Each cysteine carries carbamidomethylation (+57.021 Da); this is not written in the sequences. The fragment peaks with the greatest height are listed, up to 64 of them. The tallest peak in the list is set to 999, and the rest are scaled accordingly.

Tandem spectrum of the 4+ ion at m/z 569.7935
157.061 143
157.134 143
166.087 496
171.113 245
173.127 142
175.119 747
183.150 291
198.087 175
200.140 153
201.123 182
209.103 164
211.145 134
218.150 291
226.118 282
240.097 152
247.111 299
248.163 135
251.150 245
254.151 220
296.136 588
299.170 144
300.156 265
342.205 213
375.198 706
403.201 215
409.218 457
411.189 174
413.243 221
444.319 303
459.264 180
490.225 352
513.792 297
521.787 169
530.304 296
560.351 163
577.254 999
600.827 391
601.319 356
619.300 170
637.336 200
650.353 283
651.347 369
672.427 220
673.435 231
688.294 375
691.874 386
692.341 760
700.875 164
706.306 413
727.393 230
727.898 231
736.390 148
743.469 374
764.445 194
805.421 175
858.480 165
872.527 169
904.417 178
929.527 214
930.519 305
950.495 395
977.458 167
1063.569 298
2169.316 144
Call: TGHLLELADIHVTAVESDAER
P(correct): 99%
Monoisotopic mass: 2275.1444 Da; Matched intensity: 51%; Cleavages seen: 15 of 20; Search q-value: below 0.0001; Protein: tRNA and rRNA cytosine-C5-methylase (Sun protein) (sun, Q1LHE2); Position in protein: 278-298; Taxon: Cupriavidus metallidurans
Assignments:
157.061 143 ?
157.134 143 ?
166.087 496 ?
171.113 245 int AV
173.127 142 int VT-28
175.119 747 y1
183.150 291 ?
198.087 175 ?
200.140 153 ?
201.123 182 int VT
209.103 164 ?
211.145 134 ?
218.150 291 ?
226.118 282 ?
240.097 152 ?
247.111 299 ?
248.163 135 ?
251.150 245 int HL
254.151 220 ?
296.136 588 b3
299.170 144 ?
300.156 265 int LAD
342.205 213 ?
375.198 706 y3
403.201 215 ?
409.218 457 b4
411.189 174 ?
413.243 221 int LADI
444.319 303 ?
459.264 180 ?
490.225 352 y4
513.792 297 ?
521.787 169 ?
530.304 296 ?
560.351 163 ?
577.254 999 y5
600.827 391 b11(2+)
601.319 356 ?
619.300 170 ?
637.336 200 ?
650.353 283 b12(2+)
651.347 369 b6
672.427 220 ?
673.435 231 ?
688.294 375 y6-18
691.874 386 b13-18(2+)
692.341 760 ?
700.875 164 b13(2+)
706.306 413 y6
727.393 230 b14-18(2+)
727.898 231 b14-18(2+) M+1
736.390 148 b14(2+)
743.469 374 ?
764.445 194 b7
805.421 175 ?
858.480 165 ?
872.527 169 ?
904.417 178 ?
929.527 214 ?
930.519 305 ?
950.495 395 b9
977.458 167 y9
1063.569 298 b10
2169.316 144 ?

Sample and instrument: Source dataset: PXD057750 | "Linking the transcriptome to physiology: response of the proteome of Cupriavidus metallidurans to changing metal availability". In terms of species, the sample is from Cupriavidus metallidurans CH34. Sample details: medium: Tris-buffered mineral salt medium with sodium gluconate. Protein digestion was performed with trypsin. Tandem mass spectra were obtained on Orbitrap Exploris 480 by means of HCD fragmentation.